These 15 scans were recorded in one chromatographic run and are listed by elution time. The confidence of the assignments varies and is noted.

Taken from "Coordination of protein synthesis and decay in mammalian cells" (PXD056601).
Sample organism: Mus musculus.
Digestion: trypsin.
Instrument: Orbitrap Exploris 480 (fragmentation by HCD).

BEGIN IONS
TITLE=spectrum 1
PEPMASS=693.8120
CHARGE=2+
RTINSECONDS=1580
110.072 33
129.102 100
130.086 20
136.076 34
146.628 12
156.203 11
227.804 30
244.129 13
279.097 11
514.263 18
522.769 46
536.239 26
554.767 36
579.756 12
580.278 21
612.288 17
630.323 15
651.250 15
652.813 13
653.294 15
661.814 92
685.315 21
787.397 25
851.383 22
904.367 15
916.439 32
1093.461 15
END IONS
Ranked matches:
1. YDKEDKENAM(ox)K (confidence 99%)
Calculated mass: 1385.6133 Da; Intensity explained: 71%; Cleavages seen: 5 of 10; Source protein: DNA (cytosine-5)-methyltransferase 1 (Dnmt1, P13864)
Ion assignments:
- y1-H2O, 129.102
- y1-NH3, 130.086
- imm(Y), 136.076
- b2, 279.097
- y9-CH4SO(2+), 522.769
- b4, 536.239
- y9(2+), 554.767
- y10-CH4SO(2+), 580.278
- y10(2+), 612.288
- b5, 651.250
- p-CH4SO(2+), 661.814
- y7-CH4SO, 787.397
- y7, 851.383
- y8-CH4SO, 916.439
- b9, 1093.461

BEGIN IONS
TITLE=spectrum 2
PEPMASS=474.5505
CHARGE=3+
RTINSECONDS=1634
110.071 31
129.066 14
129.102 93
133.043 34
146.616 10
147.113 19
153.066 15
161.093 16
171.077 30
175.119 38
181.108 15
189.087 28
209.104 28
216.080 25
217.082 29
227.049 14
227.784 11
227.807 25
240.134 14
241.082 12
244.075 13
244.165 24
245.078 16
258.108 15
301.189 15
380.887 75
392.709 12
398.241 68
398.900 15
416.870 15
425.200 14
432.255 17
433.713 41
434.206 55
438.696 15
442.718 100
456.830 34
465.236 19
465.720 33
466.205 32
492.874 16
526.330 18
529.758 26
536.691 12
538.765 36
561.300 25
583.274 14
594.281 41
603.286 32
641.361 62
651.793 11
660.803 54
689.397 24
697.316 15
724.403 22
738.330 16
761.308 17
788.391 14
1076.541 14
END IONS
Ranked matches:
1. TDEEEEKEKER (confidence 99%)
Calculated mass: 1420.6318 Da; Intensity explained: 24%; Cleavages seen: 7 of 10; Source protein: Inactive tyrosine-protein kinase PEAK1 (Peak1, Q69Z38)
Ion assignments:
- y1, 175.119
- a2, 189.087
- b2, 217.082
- y3, 432.255
- y7-H2O(2+), 465.236
- y8-H2O(2+), 529.758
- y8(2+), 538.765
- y4, 561.300
- y9-H2O(2+), 594.281
- y9(2+), 603.286
- y10-H2O(2+), 651.793
- y10(2+), 660.803
- y5, 689.397

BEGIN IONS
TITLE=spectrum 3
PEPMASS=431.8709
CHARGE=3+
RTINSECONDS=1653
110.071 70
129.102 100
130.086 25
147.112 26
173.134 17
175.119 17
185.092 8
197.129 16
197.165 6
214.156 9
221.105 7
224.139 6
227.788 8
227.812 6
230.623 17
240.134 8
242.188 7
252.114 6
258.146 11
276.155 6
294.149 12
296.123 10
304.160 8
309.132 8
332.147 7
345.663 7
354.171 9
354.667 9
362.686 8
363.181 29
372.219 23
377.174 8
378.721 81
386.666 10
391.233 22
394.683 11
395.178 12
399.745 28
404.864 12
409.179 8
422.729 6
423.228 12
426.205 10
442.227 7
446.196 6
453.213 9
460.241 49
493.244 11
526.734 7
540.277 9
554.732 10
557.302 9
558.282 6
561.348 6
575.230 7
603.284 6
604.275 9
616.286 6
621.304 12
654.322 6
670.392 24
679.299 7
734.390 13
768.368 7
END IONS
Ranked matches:
1. QLM(ox)HNGHPSEK (confidence 99%)
Calculated mass: 1292.5932 Da; Intensity explained: 44%; Cleavages seen: 8 of 10; Source protein: Spectrin beta chain, non-erythrocytic 1 (Sptbn1, Q62261)
Ion assignments:
- imm(H), 110.071
- y1-H2O, 129.102
- y1-NH3, 130.086
- y1, 147.112
- a2, 214.156
- b2-H2O, 224.139
- y4(2+), 230.623
- y2-H2O, 258.146
- y2, 276.155
- internal-HNG, 309.132
- y3, 363.181
- b7-NH3(2+), 409.179
- p-NH3(3+), 426.205
- y4-H2O, 442.227
- y8(2+), 453.213
- y4, 460.241
- y9(2+), 526.734
- y6, 654.322
- b6-H2O, 679.299
- y7, 768.368

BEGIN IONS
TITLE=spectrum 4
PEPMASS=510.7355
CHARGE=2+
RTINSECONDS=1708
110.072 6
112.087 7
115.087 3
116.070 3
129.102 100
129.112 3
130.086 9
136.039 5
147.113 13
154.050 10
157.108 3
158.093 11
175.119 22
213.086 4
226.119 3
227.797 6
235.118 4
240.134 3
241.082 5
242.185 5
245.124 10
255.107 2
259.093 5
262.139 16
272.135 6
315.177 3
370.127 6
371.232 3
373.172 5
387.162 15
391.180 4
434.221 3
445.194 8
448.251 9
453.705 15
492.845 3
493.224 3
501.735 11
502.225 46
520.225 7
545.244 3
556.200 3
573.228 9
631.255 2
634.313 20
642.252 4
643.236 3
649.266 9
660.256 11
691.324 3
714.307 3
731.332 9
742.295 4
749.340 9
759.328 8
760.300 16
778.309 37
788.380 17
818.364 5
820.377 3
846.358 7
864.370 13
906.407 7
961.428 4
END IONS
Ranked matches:
1. RDDGESVSR (confidence 90%)
Calculated mass: 1019.4632 Da; Intensity explained: 42%; Cleavages seen: 7 of 8; Source protein: Processing of 1, ribonuclease P/MRP family, (S. cerevisiae) (Pop1, Q8K205)
Ion assignments:
- imm(R-NH3), 112.087
- a1, 129.112
- y1-H2O, 157.108
- y1-NH3, 158.093
- y1, 175.119
- y2-NH3, 245.124
- b2-NH3, 255.107
- b2, 272.135
- internal-GESV, 373.172
- b3, 387.162
- y4, 448.251
- p-H2O(2+), 501.735
- p-NH3(2+), 502.225
- b5-NH3, 556.200
- b5, 573.228
- y6, 634.313
- b6-H2O, 642.252
- b6-NH3, 643.236
- b6, 660.256
- y7-H2O, 731.332
- b7-NH3, 742.295
- y7, 749.340
- b7, 759.328
- a8, 818.364
- b8, 846.358
- y8, 864.370

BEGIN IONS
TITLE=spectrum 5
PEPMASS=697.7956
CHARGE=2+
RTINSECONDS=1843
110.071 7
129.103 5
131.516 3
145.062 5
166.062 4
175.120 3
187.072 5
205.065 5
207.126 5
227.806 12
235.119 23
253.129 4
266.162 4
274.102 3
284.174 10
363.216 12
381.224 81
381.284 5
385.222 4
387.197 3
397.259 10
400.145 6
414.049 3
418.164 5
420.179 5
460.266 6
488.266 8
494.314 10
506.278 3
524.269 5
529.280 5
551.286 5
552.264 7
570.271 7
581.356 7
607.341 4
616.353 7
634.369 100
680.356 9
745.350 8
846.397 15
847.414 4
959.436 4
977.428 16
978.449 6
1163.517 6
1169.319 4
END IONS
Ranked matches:
1. SGSGEMTSEGSHTK (confidence 98%)
Calculated mass: 1393.5780 Da; Intensity explained: 18%; Cleavages seen: 7 of 13; Source protein: Bridge-like lipid transfer protein family member 3B (Bltp3b, A2RSJ4)
Ion assignments:
- imm(H), 110.071
- y1-H2O, 129.103
- b2, 145.062
- y3, 385.222
- b5-H2O, 400.145
- b5, 418.164
- y5, 529.280
- y7, 745.350
- y8, 846.397
- y9-H2O, 959.436
- y9, 977.428
- y11, 1163.517

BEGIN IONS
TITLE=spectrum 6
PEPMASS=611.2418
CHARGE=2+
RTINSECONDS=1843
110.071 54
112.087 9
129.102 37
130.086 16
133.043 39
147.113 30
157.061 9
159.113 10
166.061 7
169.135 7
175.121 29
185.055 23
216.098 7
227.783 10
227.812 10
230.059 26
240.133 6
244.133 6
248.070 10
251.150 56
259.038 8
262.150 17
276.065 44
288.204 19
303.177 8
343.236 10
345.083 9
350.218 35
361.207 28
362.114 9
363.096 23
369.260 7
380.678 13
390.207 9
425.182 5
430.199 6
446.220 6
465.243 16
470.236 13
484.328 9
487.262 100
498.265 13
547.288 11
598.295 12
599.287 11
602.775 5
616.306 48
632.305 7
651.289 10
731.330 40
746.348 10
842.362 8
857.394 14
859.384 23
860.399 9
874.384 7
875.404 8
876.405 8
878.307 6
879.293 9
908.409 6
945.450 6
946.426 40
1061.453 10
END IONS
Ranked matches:
1. C(cam)DSQDEPTNR (confidence 99%)
Calculated mass: 1220.4728 Da; Intensity explained: 43%; Cleavages seen: 8 of 9; Source protein: Kinesin-like protein KIF20B (Kif20b, Q80WE4)
Ion assignments:
- imm(R-NH3), 112.087
- a1, 133.043
- y1, 175.121
- internal-SQ, 216.098
- a2, 248.070
- b2, 276.065
- b3-H2O, 345.083
- b3, 363.096
- y3, 390.207
- y7(2+), 430.199
- y4-NH3, 470.236
- y4, 487.262
- y5-H2O, 598.295
- y5, 616.306
- y6, 731.330
- y7-NH3, 842.362
- y7, 859.384
- y8, 946.426
- y9, 1061.453

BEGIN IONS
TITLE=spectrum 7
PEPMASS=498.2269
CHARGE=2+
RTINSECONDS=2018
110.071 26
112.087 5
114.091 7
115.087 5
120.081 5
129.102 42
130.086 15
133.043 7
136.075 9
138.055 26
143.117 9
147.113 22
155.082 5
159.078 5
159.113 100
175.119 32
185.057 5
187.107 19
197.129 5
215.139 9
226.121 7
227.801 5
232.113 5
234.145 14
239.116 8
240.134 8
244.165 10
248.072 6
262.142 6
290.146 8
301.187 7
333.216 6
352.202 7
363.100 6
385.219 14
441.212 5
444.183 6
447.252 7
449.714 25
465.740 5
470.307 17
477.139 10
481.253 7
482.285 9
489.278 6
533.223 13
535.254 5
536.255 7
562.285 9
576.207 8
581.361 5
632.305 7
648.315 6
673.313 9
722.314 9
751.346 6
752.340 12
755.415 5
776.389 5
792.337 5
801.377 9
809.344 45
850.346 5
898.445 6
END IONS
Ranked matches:
1. SVSC(cam)DNVSK (confidence 99%)
Calculated mass: 994.4390 Da; Intensity explained: 42%; Cleavages seen: 7 of 8; Source protein: Integrator complex subunit 12 (Ints12, Q9D168)
Ion assignments:
- y1-H2O, 129.102
- y1-NH3, 130.086
- imm(C(cam)), 133.043
- y1, 147.113
- a2, 159.113
- b2, 187.107
- y2, 234.145
- y3, 333.216
- internal-SC(cam)D, 363.100
- y4, 447.252
- internal-SC(cam)DN, 477.139
- y5, 562.285
- y6, 722.314
- y7, 809.344

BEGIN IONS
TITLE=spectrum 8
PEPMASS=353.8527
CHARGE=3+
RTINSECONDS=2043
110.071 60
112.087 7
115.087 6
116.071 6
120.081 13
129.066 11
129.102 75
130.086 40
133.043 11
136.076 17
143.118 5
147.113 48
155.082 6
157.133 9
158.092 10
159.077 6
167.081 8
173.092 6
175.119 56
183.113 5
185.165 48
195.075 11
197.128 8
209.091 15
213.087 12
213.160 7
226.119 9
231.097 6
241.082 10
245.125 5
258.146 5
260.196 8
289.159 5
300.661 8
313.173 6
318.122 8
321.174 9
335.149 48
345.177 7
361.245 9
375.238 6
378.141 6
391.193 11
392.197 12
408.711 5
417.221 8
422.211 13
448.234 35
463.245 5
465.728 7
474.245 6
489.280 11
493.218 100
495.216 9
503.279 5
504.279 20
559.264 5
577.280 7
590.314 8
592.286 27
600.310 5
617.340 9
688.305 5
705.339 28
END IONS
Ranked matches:
1. EEALQADRK (confidence 90%)
Calculated mass: 1058.5356 Da; Intensity explained: 22%; Cleavages seen: 3 of 8; Source protein: E3 ubiquitin-protein ligase UBR4 (Ubr4, A2AN08)
Ion assignments:
- imm(R-NH3), 112.087
- y1-H2O, 129.102
- y1-NH3, 130.086
- y1, 147.113
- a2, 231.097
- b2-H2O, 241.082
- y5-NH3(2+), 300.661
- y4, 489.280
- y5-NH3, 600.310
- y5, 617.340

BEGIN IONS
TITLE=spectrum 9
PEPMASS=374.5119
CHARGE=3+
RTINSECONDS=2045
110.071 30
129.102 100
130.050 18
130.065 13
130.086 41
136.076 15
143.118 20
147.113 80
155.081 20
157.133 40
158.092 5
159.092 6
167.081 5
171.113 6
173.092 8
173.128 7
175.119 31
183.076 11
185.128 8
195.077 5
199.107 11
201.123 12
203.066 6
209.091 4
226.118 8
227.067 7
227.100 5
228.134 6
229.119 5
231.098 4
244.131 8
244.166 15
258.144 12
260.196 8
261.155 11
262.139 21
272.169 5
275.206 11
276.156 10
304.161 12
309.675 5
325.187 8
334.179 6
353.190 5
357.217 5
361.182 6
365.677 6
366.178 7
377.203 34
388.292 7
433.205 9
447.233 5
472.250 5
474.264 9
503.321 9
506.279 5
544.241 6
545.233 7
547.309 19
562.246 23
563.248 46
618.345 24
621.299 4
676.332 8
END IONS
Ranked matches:
1. KSDTNEWNK (confidence 90%)
Calculated mass: 1120.5149 Da; Intensity explained: 28%; Cleavages seen: 3 of 8; Source protein: Ankycorbin (Rai14, Q9EP71)
Ion assignments:
- y1-H2O, 129.102
- y1-NH3, 130.086
- y1, 147.113
- imm(W), 159.092
- b2-NH3, 199.107
- y2-NH3, 244.131
- y2, 261.155
- y3, 447.233

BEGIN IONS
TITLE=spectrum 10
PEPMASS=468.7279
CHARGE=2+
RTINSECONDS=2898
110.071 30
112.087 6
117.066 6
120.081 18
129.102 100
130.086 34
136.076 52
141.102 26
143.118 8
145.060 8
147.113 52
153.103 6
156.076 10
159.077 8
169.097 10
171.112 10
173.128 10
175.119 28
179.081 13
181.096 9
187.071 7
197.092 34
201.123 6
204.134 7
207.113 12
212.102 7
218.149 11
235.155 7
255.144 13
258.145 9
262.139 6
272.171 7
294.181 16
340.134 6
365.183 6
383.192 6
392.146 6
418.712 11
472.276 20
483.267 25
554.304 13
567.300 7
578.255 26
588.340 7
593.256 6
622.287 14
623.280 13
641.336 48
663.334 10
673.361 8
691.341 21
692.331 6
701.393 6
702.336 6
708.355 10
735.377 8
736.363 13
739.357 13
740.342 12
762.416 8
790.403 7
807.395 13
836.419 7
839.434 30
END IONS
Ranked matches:
1. GSGM(ox)DVNLK (confidence 90%)
Calculated mass: 935.4382 Da; Intensity explained: 22%; Cleavages seen: 4 of 8; Source protein: AHNAK nucleoprotein (Ahnak, E9Q616)
Ion assignments:
- a2, 117.066
- y1-H2O, 129.102
- y1-NH3, 130.086
- b2, 145.060
- y1, 147.113
- y5, 588.340
- y6, 735.377

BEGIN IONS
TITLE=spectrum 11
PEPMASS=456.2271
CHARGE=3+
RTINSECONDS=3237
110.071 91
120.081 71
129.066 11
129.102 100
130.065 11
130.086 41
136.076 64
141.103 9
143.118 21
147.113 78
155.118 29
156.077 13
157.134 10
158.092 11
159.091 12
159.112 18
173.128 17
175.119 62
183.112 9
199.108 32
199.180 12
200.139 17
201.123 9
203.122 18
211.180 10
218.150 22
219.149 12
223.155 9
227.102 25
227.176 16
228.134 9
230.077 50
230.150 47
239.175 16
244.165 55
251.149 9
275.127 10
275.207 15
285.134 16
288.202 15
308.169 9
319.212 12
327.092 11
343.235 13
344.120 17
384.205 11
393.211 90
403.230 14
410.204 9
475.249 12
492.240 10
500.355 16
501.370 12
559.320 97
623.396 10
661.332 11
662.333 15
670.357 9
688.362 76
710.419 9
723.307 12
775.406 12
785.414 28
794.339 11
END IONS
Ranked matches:
1. VFHHNAWDNVK (confidence 90%)
Calculated mass: 1365.6578 Da; Intensity explained: 28%; Cleavages seen: 4 of 10; Source protein: tRNA N(3)-cytidine methyltransferase METTL2 (Mettl2, Q8BMK1)
Ion assignments:
- imm(H), 110.071
- imm(F), 120.081
- y1-H2O, 129.102
- y1-NH3, 130.086
- y1, 147.113
- imm(W), 159.091
- a2, 219.149
- b3, 384.205
- y4, 475.249
- y8(2+), 492.240
- y5, 661.332

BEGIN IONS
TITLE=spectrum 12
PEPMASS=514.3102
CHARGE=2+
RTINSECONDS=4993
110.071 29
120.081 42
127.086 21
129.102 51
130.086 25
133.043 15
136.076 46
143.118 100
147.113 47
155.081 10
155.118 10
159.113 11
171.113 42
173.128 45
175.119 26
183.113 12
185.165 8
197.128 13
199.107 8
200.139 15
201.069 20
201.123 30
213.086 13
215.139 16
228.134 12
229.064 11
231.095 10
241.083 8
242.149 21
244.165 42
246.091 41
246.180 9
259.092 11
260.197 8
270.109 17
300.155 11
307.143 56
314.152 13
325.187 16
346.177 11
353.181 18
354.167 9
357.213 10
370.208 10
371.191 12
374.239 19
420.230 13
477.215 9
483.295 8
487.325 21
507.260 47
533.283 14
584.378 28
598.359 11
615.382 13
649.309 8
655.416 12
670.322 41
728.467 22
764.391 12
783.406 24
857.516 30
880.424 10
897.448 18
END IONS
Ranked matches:
1. AVELQLQVK (confidence 99%)
Calculated mass: 1026.6073 Da; Intensity explained: 36%; Cleavages seen: 7 of 8; Source protein: RNA polymerase II-associated protein 3 (Rpap3, Q9D706)
Ion assignments:
- y1-H2O, 129.102
- y1-NH3, 130.086
- a2, 143.118
- y1, 147.113
- b2, 171.113
- y4(2+), 244.165
- y2, 246.180
- b3, 300.155
- internal-ELQ-H2O, 353.181
- y3-NH3, 357.213
- internal-QLQ, 370.208
- internal-ELQ, 371.191
- y3, 374.239
- internal-LQLQ, 483.295
- y4, 487.325
- y5-NH3, 598.359
- y5, 615.382
- y6, 728.467
- y7, 857.516
Another precursor seems to contribute: MNLYSLC(cam)K/2 at m/z 514.75, with b2 246.091, y2 307.143, y3 420.230, y4 507.260, y5 670.322, y6 783.406, y7 897.448

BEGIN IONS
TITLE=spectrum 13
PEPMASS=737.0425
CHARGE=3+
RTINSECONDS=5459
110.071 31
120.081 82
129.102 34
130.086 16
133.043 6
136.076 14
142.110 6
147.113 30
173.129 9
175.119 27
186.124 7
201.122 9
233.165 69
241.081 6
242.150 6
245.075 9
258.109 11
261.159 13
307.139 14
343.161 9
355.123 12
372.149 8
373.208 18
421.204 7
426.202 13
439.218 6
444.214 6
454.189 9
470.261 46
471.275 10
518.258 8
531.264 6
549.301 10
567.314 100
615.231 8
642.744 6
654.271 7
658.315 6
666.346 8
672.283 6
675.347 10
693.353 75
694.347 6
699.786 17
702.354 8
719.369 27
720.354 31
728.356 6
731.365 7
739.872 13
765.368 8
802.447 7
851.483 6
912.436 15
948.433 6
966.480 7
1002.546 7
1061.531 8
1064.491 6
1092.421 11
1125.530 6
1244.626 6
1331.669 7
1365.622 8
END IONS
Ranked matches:
1. FIQENVFSAANHNGLPPPEK (confidence 99%)
Calculated mass: 2208.0964 Da; Intensity explained: 52%; Cleavages seen: 9 of 19; Source protein: Uridine 5'-monophosphate synthase (Umps, P13439)
Ion assignments:
- imm(H), 110.071
- imm(F), 120.081
- y1-H2O, 129.102
- y1-NH3, 130.086
- y1, 147.113
- a2, 233.165
- internal-IQ, 242.150
- internal-QE, 258.109
- b2, 261.159
- internal-ENV, 343.161
- internal-QEN, 372.149
- y3, 373.208
- internal-PPPE, 421.204
- y4, 470.261
- b4, 518.258
- y5-H2O, 549.301
- y5, 567.314
- b6, 731.365
- y14(2+), 739.872
- y12, 1244.626
- y13, 1331.669

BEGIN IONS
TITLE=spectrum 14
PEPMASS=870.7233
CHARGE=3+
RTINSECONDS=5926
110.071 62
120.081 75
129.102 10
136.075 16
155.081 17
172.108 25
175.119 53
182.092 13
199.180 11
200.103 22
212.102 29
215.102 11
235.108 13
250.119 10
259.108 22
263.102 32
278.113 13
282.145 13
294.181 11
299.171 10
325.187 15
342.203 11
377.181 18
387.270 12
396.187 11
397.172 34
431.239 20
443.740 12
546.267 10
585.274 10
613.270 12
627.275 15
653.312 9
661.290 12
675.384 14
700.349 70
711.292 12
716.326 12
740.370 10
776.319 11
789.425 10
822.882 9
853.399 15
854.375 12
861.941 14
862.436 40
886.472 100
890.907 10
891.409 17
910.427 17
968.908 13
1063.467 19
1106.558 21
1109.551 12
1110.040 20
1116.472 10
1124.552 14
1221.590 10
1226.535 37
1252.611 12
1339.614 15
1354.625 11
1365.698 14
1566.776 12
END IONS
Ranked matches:
1. QAVDFLC(cam)NEGHIYSTVDDDHFK (confidence 99%)
Calculated mass: 2609.1493 Da; Intensity explained: 37%; Cleavages seen: 11 of 21; Source protein: Replication protein A 32 kDa subunit (Rpa2, Q62193)
Ion assignments:
- imm(H), 110.071
- imm(F), 120.081
- y1-H2O, 129.102
- imm(Y), 136.075
- a2, 172.108
- b2-H2O, 182.092
- b2, 200.103
- b3-NH3, 282.145
- y2, 294.181
- b3, 299.171
- b4-H2O, 396.187
- b4-NH3, 397.172
- y3, 431.239
- y4, 546.267
- b11-H2O(2+), 627.275
- y5, 661.290
- y6, 776.319
- y16(2+), 968.908
- y9, 1063.467
- b10-H2O, 1116.472
- y10, 1226.535
- y11, 1339.614

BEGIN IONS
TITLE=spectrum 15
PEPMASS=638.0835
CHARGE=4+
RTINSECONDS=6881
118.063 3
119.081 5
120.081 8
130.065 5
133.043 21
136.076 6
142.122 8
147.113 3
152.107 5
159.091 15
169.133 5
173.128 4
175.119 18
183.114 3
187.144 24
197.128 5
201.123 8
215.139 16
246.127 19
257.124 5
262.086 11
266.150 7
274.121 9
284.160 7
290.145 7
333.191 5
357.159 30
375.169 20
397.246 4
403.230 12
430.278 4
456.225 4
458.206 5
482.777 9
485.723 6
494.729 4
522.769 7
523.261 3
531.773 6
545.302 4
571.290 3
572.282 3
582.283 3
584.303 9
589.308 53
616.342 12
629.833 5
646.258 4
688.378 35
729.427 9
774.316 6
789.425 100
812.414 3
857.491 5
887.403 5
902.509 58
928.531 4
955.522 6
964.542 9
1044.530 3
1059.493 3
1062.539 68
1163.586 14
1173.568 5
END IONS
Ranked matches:
1. AGQVVTIWASGAGATHSPPTDLVWK (confidence 60%)
2. anything else (confidence 40%)
Ion assignments:
- y1, 147.113
- imm(W), 159.091
- b3, 257.124
- y2, 333.191
- y16(2+), 812.414
- y8, 955.522